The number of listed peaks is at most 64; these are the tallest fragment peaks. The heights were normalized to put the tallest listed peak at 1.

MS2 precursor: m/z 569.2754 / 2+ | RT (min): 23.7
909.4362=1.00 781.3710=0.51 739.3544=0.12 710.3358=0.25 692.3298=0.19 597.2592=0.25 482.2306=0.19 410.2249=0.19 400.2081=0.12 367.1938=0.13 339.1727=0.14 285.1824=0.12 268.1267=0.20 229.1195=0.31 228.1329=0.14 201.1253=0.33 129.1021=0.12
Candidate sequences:
  EVGAALDDGYK | 99%
Chemical formula: C49H76N12O19 | Monoisotopic mass: 1136.5350 Da | Neutral mass: 1136.536 Da | Order taken from the database: E1-V2, G3-A4, G9-K11
Ion assignments: y3 367.1938, y4 482.2306, y5 597.2592, y6 710.3358, y7 781.3710, y9 909.4362, b2 229.1195, y1-H2O 129.1021, y6-H2O 692.3298, b3-H2O 268.1267, b4-H2O 339.1727, a2 201.1253

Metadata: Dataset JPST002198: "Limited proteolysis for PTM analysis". A mycobacterial DNA-binding protein with a long lysine-rich intrinsically disordered region was analysed for post-translational modifications by limited trypsin proteolysis. The native mycobacterial protein was compared with a recombinant version expressed in E. coli, which lacked the lysine methylation. Peptides were produced with trypsin as the protease. Mass spectrometer used: TripleTOF 5600.